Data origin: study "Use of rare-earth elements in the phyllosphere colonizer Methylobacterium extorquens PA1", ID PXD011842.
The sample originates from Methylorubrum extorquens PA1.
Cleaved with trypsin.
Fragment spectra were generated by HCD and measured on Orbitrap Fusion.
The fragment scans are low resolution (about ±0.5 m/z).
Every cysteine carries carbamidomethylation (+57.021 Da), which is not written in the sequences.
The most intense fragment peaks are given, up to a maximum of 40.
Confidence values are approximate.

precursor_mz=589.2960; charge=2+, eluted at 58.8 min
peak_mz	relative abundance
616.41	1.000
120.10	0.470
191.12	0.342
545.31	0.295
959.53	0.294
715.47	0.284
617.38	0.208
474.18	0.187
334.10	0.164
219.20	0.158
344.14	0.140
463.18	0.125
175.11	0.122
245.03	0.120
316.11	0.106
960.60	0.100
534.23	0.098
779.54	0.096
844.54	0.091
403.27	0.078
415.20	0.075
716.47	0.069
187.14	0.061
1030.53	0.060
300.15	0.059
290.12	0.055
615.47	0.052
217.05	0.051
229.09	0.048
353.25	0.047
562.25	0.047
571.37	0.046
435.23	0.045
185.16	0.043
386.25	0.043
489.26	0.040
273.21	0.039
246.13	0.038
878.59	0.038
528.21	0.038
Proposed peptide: FADEVAAALDR, probability 99%
Modifications: none
Mass error: -0.0 ppm
Matched intensity: 73%
Stretches of unproven order: none
Annotated peaks: y1 = 175.11; y2 = 290.12; y3 = 403.27; y4 = 474.18; y5 = 545.31; y6 = 616.41; y7 = 715.47; y8 = 844.54; y9 = 959.53; y10 = 1030.53; b2 = 219.20; b3 = 334.10; b4 = 463.18; b5 = 562.25; y3-NH3 = 386.25; y5-NH3 = 528.21; b3-H2O = 316.11; a2 = 191.12; a4 = 435.23; a5 = 534.23; y6 isotope = 617.38; y7 isotope = 716.47; y9 isotope = 960.60